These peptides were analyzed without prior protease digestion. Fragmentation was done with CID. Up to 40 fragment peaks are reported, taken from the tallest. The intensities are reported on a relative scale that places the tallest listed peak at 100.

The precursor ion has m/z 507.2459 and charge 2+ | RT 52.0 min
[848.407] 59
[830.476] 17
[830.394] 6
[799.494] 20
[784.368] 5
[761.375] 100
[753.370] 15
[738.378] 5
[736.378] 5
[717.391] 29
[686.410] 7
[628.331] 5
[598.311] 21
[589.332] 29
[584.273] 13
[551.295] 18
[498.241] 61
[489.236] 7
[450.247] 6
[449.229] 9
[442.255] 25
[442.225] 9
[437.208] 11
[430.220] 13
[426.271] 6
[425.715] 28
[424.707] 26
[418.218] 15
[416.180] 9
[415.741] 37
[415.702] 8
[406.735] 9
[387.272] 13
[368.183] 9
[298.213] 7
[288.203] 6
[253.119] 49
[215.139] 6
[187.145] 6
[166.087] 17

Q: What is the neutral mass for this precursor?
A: A neutral mass of 1012.477 Da follows from (m/z − 1.00728) × 2.

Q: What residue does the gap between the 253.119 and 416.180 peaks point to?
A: The distance between the peaks is 163.061, which fits the residue mass of tyrosine (Y), 163.063.

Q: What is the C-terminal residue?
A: Phenylalanine, F.

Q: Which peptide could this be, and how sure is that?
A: RWSPAYSF (99%)

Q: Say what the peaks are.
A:
y1 166.087
y2 253.119
b7-H2O++ 415.702
y3 416.180
b7++ 424.707
b3 430.220
precursor-H2O++ 498.241
y5 584.273
b5 598.311
b6 761.375
b7-H2O 830.394
b7 848.407
Likely also present: ALLQSDVRL (2+), giving y2 288.203, b3 298.213, y3 387.272, b4 426.271, y5 589.332, b6 628.331, y6 717.391, y7 830.476